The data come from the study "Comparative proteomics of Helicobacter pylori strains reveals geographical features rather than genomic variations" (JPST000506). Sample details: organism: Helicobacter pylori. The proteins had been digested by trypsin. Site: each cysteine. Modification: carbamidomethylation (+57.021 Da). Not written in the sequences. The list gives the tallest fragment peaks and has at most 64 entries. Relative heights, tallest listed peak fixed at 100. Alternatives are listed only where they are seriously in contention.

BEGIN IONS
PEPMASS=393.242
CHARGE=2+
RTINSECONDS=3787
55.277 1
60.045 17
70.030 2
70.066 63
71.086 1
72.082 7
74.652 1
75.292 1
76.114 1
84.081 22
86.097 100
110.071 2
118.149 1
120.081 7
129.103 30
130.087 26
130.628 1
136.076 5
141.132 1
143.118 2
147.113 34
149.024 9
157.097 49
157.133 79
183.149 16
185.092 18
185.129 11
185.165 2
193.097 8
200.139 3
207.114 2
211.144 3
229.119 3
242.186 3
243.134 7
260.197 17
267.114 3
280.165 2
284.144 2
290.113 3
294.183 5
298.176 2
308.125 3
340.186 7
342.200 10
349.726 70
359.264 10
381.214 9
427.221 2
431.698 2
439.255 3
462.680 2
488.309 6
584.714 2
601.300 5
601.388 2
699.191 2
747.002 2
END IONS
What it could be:
* SPLEVLK (more likely than not, 70%)
* SPLEVIK (less likely, 25%)
The I/L forms fit the peaks equally well.
Observed mass: 784.469 Da
Annotation (best match):
- 86.097: L/I immonium
- 349.726: y6²⁺
- 70.066: P immonium
- 157.097: a2
- 147.113: y1
- 129.103: y1-H2O
- 130.087: y1-NH3
- 84.081: K-NH3 immonium
- 185.092: b2
- 60.045: a1
- 260.197: y2
- 183.149: int. PL-CO
- 342.200: int. LEV
- 359.264: y3
- 340.186: int. PLE
- 243.134: int. LE
- 72.082: V immonium
- 488.309: y4
- 211.144: int. PL
- 229.119: int. EV
- 242.186: y2-H2O
- 439.255: int. PLEV
- 427.221: b4
- 298.176: b3
- 601.388: y5
- 280.165: b3-H2O